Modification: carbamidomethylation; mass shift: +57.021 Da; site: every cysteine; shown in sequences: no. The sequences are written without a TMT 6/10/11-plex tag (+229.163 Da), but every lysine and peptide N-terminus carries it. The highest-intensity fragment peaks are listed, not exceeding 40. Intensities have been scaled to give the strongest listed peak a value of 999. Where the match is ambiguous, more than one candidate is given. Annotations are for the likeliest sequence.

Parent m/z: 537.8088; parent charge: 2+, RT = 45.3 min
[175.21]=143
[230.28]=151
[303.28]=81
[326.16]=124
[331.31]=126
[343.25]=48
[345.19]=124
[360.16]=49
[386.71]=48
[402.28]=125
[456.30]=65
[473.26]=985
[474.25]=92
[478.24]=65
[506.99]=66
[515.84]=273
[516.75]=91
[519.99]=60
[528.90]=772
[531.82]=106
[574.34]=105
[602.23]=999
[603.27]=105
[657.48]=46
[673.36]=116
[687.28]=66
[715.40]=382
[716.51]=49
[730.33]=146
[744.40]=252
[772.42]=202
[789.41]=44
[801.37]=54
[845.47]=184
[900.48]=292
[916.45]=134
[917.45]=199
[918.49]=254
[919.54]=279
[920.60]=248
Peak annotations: 175.21 y1 +R, 360.16 y3 +GQ, 602.23 y5 +EL, 673.36 y6 +A, 744.40 y7 +A, 331.31 b1 +T, 402.28 b2 +A, 715.40 b5 +AEL, 772.42 b6 +G, 900.48 b7 +Q, 343.25 y3-NH3, 574.34 a4, 303.28 a1 or y2, 473.26 y4 or b3, 528.90 parent-H2O 2+, 603.27 y5 isotope, 716.51 b5 isotope
Likeliest peptide: TAAELGQR
Reliability: 99%
Mods: only the fixed ones
Theoretical neutral mass: 1073.6032 Da
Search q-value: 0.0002
Observed mass: 1073.603 Da
Residues the ladder does not order: E4-L5

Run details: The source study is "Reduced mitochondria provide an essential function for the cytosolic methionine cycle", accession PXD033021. organism=Paratrimastix pyriformis. Conditions of this sample: material: cells; tmt channels: differential centrifugation subcellular fractions (LOPIT). The protease used was trypsin. The measurements used Orbitrap Fusion as the mass spectrometer and CID for fragmentation. Low-resolution MS/MS; allow 0.5 m/z on fragment masses.